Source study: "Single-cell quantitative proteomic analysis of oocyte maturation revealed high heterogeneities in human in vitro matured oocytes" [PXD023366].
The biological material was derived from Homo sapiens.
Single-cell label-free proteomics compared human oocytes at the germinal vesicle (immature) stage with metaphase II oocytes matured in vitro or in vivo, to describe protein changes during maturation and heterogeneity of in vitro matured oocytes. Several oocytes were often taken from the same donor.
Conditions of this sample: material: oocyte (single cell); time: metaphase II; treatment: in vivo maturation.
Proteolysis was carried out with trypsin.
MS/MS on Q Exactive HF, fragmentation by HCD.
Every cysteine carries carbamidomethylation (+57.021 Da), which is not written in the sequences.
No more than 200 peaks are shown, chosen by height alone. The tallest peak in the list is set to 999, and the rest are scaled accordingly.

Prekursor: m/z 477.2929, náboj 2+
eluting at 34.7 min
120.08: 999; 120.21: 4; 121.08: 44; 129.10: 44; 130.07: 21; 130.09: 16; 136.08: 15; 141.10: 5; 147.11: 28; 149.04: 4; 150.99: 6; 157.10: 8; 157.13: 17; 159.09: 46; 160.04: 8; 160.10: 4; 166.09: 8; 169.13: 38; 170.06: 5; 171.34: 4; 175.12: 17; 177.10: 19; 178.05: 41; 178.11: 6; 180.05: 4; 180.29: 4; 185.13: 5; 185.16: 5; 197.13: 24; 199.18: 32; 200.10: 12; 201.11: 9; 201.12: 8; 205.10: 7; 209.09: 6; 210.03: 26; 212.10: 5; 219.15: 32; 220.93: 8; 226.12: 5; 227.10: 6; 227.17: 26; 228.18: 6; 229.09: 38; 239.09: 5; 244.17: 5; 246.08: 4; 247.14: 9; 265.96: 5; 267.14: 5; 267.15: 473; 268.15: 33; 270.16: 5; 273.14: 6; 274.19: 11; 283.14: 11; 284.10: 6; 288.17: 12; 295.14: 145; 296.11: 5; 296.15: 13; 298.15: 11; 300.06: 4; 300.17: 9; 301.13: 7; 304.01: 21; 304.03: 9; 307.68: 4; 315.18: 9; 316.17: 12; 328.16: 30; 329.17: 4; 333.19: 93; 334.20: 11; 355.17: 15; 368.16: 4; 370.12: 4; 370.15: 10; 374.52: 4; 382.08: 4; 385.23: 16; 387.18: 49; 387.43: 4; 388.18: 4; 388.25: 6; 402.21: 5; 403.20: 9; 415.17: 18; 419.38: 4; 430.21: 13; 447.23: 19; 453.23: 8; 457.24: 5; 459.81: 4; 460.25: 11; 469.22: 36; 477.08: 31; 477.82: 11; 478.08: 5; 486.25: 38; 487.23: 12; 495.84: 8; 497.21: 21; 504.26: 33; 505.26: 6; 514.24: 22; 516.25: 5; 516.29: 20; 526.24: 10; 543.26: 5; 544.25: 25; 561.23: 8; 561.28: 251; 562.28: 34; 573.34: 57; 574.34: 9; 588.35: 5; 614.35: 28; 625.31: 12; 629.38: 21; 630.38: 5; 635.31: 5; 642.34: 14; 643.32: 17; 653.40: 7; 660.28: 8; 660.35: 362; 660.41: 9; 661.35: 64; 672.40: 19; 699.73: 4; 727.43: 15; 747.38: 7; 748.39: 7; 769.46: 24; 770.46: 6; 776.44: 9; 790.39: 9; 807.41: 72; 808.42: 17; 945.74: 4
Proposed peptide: ALPVIGEVR
Match confidence: fairly confident
Elemental formula: C43H76N12O12; Mass error: +0.7 ppm; Intensity explained: 5%; Bonds covered: 6 of 8; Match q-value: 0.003; From protein: WD repeat and coiled-coil-containing protein (WDCP, Q9H6R7); Protein positions: 250-258; Taxon: Homo sapiens; Measured neutral mass: 952.571 Da
Marked peaks:
  175.12 y1
  274.19 y2
  460.25 y4
  573.34 y5
  672.40 y6
  769.46 y7
  385.23 y7++
  185.13 b2
  157.13 a2
  574.34 y5 isotope
  770.46 y7 isotope